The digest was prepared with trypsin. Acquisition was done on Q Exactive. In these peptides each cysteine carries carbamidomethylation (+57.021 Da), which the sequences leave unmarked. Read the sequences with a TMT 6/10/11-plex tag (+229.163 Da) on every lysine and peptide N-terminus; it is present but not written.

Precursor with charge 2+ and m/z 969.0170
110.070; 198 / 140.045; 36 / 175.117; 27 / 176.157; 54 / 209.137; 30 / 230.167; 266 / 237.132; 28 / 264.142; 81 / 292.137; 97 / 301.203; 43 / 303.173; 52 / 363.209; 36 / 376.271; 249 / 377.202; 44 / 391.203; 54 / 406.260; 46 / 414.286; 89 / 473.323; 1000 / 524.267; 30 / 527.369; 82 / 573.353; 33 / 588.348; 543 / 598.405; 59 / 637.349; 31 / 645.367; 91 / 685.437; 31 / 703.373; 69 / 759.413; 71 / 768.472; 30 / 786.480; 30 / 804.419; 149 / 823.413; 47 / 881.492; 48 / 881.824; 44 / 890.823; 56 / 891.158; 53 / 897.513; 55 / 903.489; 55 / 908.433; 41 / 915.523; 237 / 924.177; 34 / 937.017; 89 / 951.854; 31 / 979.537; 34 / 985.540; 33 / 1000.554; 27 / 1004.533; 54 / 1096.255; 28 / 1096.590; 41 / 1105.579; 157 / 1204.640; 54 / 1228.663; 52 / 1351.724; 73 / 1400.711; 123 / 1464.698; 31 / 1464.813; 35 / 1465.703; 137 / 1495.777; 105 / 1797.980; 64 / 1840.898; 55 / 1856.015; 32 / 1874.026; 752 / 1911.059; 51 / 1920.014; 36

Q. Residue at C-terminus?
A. Lysine, K.

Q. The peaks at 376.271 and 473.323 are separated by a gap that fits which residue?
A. Gap 97.052: proline (P), residue mass 97.053.

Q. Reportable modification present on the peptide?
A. Yes. Present: oxidation on M1.

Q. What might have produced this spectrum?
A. {"M(+15.99)FIADQLLDGDPK": "confident, 99%"}

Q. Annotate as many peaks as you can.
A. [(376.271, "y1"), (473.323, "y2"), (588.348, "y3"), (645.367, "y4"), (377.202, "b1"), (524.267, "b2"), (637.349, "b3"), (823.413, "b5"), (1464.698, "b11"), (573.353, "b3-CH4SO"), (759.413, "b5-CH4SO"), (1000.554, "b7-CH4SO"), (1228.663, "b9-CH4SO"), (1400.711, "b11-CH4SO"), (937.017, "precursor-CH4SO++"), (230.167, "cleaved tag")]

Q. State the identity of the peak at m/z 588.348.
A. For m/z 588.348, the assignment is y3: the last 3 residues (DPK), charge 1+.

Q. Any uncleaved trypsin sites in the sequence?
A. Missed cleavages: none.